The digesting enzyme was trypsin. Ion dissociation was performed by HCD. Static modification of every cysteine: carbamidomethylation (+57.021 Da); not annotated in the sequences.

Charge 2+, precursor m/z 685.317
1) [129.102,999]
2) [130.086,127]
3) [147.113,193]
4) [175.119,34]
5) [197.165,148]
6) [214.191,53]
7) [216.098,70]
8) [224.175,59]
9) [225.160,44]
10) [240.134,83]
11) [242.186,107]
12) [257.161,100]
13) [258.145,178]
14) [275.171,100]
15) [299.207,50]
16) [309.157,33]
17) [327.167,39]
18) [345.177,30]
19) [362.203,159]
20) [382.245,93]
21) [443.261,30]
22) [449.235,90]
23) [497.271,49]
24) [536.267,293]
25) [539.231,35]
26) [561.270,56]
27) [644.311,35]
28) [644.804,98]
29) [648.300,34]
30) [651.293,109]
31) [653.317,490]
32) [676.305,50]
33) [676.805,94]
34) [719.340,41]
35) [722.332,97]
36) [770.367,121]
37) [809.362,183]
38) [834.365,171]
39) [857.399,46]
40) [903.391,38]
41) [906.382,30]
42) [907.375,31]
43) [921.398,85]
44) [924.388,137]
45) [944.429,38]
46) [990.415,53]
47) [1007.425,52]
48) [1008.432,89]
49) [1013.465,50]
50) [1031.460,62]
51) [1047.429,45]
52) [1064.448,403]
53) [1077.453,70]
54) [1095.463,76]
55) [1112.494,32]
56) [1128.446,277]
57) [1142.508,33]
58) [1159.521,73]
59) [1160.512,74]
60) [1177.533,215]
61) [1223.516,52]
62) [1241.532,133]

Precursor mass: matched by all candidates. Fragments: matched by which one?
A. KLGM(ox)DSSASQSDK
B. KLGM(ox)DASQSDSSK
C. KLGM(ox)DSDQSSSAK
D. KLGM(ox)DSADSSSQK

Best fit: D
Matched fragment ions of the b and y series: 11 for A, 11 for B, 11 for C and 21 for D.

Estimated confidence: very high
Marked peaks: {"129.102": "y1-H2O", "653.317": "prec-CH4SO++", "1064.448": "y11-CH4SO", "536.267": "y5", "1128.446": "y11", "1177.533": "y12-CH4SO", "147.113": "y1", "809.362": "y8", "258.145": "y2-NH3", "834.365": "b8", "362.203": "y3", "924.388": "y9", "1241.532": "y12", "130.086": "y1-NH3", "770.367": "b8-CH4SO", "651.293": "y6", "242.186": "b2", "275.171": "y2", "257.161": "y2-H2O", "722.332": "y7", "676.805": "prec-NH3++", "382.245": "b4-CH4SO", "449.235": "y4", "1008.432": "b10", "921.398": "b9", "1095.463": "b11", "1159.521": "b12-CH4SO", "1077.453": "b11-H2O", "216.098": "SQ internal", "1031.460": "b11-CH4SO", "224.175": "b2-H2O", "561.270": "b5", "990.415": "b10-H2O", "214.191": "a2", "1223.516": "b12", "1007.425": "y10-CH4SO", "299.207": "b3", "676.305": "prec-H2O++", "497.271": "b5-CH4SO", "857.399": "b9-CH4SO", "225.160": "b2-NH3", "719.340": "b7", "944.429": "b10-CH4SO", "903.391": "b9-H2O", "539.231": "b11-H2O++", "648.300": "b6", "345.177": "y3-NH3", "906.382": "y9-H2O"}